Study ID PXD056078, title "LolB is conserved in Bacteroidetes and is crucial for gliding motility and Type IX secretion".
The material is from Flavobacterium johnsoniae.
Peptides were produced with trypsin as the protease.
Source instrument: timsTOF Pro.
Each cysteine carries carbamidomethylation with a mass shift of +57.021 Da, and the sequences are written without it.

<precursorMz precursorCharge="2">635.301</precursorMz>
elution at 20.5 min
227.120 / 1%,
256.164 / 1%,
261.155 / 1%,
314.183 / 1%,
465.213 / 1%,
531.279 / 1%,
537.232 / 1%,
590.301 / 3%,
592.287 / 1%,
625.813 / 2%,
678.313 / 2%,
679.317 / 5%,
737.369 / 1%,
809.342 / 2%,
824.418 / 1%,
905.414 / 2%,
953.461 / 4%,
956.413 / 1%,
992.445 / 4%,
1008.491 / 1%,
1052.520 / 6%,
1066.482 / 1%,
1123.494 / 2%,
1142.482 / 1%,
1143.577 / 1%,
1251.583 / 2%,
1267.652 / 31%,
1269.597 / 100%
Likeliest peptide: KGQFMSPESMK
Certainty: good, 90%
Modifications: none | Molecular formula: C54H88N14O17S2 | Intensity explained: 67% | Cleavages seen: 7 of 10 | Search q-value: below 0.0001 | Neutral mass: 1268.587 Da | Stretches of unproven order: K1-Q3, P7-E8
Interpreted peaks: 314.183 -> b3 | 592.287 -> b5 | 678.313 -> y6 | 679.317 -> b6 | 809.342 -> y7 | 905.414 -> b8 | 956.413 -> y8 | 992.445 -> b9 | 1066.482 -> y9-H2O | 1123.494 -> b10 | 1269.597 -> precursor